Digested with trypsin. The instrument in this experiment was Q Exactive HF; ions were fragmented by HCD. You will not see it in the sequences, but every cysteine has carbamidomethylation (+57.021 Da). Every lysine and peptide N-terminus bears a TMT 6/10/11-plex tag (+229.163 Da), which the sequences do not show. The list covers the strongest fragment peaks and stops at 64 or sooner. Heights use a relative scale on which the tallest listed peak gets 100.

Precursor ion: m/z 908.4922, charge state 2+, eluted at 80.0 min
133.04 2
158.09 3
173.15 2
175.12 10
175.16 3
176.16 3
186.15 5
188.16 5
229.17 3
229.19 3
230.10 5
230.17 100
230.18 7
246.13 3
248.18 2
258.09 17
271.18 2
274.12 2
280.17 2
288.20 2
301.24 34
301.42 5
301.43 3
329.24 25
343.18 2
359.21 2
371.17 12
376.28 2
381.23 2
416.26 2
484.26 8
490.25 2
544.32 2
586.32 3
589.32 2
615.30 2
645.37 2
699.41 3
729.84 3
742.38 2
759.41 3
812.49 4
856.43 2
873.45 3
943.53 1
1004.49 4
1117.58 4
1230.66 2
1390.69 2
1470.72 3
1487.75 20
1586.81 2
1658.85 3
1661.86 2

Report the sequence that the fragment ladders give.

Taking the precursor at m/z 908.4922 with its charge of 2+, we get a neutral mass of 1814.970 Da.

y series, C-terminal end first, starting from the mass of water plus a proton (19.018):
y1 175.12: +156.10 = R
y2 288.20: +113.08 = L/I
y3 416.26: +128.06 = Q
y4 544.32: +128.06 = Q
y5 645.37: +101.05 = T
y6 759.41: +114.04 = N
y7 873.45: +114.04 = N
y8 1004.49: +131.04 = M
y9 1117.58: +113.09 = L/I
y10 1230.66: +113.08 = L/I
y11 1390.69: +160.03 = C(+57.02)
y12 1487.75: +97.06 = P
From the end of the y ladder to the whole peptide (MH+): 328.23 = V with the terminal +229.16

b ions read from the N-terminal end; the starting point is a proton (1.007):
b1 329.24: +328.23 = V with the terminal +229.16
b3 586.32: +257.08 = possibly C(+57.02) + P (order not shown)
b4 699.41: +113.09 = L/I
b5 812.49: +113.08 = L/I
b6 943.53: +131.04 = M

Result: VPCILMNNTQQLR, 1814.970 Da (calculated). Caveat: nothing in these steps tells L from I.

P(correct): 0.99
Assigned peaks: 133.04 -> imm. C(cam) | 158.09 -> y1-NH3 | 175.12 -> y1 | 230.17 -> cleaved tag | 271.18 -> y2-NH3 | 288.20 -> y2 | 301.24 -> a1 | 329.24 -> b1 | 371.17 -> internal PCI | 416.26 -> y3 | 484.26 -> internal PCIL | 544.32 -> y4 | 586.32 -> b3 | 615.30 -> internal PCILM | 645.37 -> y5 | 699.41 -> b4 | 742.38 -> y6-NH3 | 759.41 -> y6 | 812.49 -> b5 | 856.43 -> y7-NH3 | 873.45 -> y7 | 943.53 -> b6 | 1004.49 -> y8 | 1117.58 -> y9 | 1230.66 -> y10 | 1390.69 -> y11 | 1470.72 -> y12-NH3 | 1487.75 -> y12